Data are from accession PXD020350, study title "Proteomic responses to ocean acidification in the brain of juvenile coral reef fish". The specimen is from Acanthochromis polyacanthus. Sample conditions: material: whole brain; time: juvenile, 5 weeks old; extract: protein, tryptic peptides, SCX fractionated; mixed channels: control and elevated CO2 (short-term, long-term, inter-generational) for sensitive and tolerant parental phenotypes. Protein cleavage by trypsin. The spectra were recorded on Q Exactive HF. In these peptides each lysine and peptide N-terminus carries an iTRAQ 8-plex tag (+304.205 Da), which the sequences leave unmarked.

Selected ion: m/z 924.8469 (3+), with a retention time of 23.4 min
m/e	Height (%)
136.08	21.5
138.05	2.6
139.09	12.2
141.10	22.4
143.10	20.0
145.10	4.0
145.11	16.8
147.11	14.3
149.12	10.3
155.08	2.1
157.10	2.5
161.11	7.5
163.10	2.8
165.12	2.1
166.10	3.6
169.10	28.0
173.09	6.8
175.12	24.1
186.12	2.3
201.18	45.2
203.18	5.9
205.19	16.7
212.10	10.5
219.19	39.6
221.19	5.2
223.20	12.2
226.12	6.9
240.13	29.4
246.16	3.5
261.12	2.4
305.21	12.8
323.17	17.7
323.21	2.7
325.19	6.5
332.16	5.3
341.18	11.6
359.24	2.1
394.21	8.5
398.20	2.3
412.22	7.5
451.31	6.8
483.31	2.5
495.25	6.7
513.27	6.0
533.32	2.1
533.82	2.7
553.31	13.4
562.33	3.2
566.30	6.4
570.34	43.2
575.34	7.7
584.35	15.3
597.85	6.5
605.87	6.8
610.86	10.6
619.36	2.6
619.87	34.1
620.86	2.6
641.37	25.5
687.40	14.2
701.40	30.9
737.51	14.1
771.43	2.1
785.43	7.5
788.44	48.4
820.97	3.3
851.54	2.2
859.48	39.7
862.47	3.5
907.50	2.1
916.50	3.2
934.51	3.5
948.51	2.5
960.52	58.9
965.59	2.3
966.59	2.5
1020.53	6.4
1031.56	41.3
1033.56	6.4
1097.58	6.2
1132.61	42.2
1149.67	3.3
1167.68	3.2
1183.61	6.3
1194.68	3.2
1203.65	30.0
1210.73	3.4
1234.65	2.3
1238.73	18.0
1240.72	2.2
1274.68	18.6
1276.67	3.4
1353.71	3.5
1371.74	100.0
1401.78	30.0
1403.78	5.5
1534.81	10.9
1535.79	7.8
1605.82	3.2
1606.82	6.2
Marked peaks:
175.12,y1+ +R
246.16,y2+ +A
359.24,y3+ +I
570.34,y5+ +PN
641.37,y6+ +A
788.44,y7+ +F
859.48,y8+ +A
960.52,y9+ +T
1031.56,y10+ +A
1132.61,y11+ +T
1203.65,y12+ +A
1274.68,y13+ +A
1371.74,y14+ +P
1534.81,y15+ +Y
1605.82,y16+ +A
737.51,b1+ +K
851.54,b2+ +N
965.59,b3+ +N
483.31,b3++
533.82,b4++ +T
1167.68,b5+ +T
584.35,b5++
1238.73,b6+ +A
619.87,b6++
1401.78,b7+ +Y
701.40,b7++
785.43,b9++ +PA
820.97,b10++ +A
553.31,y5-NH3+
1353.71,y14-H2O+
1149.67,b5-H2O+
575.34,b5-H2O++
610.86,b6-H2O++
862.47,b11-H2O++
948.51,b13-H2O++
1210.73,a6+
141.10,internal-PA-CO
145.10,internal-TA-CO
155.08,internal-TA-H2O
169.10,internal-PA
173.09,internal-TA
212.10,internal-PN
240.13,internal-PAA
261.12,internal-YP
325.19,internal-PNI
332.16,internal-AYP
341.18,internal-PAAT
412.22,internal-PAATA
513.27,internal-PAATAT
136.08,imm(Y)
305.21,cleaved tag
966.59,b3+ isotope
Potential peptides:
  KNNTTAYPAATATAFAPNIAR, probability 99%
PTMs: only the fixed ones
Molecular formula: C109[13C]14H198N34[15N]2O36
Calculated monoisotopic mass: 2771.5180 Da
Precursor error: +0.3 ppm
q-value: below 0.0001
Order not fixed by the main ion series: P17-N18